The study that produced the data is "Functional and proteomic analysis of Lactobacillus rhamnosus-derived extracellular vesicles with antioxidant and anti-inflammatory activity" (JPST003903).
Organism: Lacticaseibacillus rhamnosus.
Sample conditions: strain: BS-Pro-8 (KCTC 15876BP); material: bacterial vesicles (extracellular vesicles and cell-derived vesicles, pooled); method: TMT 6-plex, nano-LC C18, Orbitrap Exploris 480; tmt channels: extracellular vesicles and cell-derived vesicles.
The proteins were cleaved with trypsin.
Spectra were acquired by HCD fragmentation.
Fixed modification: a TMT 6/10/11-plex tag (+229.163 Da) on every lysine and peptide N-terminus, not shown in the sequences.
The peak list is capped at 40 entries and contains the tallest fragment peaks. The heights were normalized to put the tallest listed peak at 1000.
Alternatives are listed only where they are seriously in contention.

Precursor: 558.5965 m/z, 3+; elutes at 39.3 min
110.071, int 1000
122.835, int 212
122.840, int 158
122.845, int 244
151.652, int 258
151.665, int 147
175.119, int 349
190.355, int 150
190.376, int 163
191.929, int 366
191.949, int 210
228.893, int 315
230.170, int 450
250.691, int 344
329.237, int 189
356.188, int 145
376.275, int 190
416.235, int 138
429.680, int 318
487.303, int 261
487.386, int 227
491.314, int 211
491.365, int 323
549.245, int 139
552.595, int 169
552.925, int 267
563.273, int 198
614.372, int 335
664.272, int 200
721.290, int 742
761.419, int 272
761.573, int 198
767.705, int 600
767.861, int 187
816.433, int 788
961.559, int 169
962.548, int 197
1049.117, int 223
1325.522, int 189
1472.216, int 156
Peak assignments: {"110.07": "Imm-H", "175.12": "y1", "230.17": "intact tag", "329.24": "b1", "429.68": "y7++", "549.25": "y4", "552.60": "precursor-H2O+++", "552.93": "precursor-NH3+++", "563.27": "b9++", "614.37": "b4", "664.27": "y5", "721.29": "y6", "816.43": "b6"}
Matches:
#1 VIGDSDHGN[Deamidated]NMER	0.99
PTMs: deamidation on N9
Molecular formula: C64[13C]4H109N20[15N]O26S
Theoretical neutral mass: 1672.7678 Da
Backbone bonds with an ion: 7 of 12
Measured neutral mass: 1672.768 Da
Order not fixed by the main ion series: I2-D4, S5-D6, N10-E12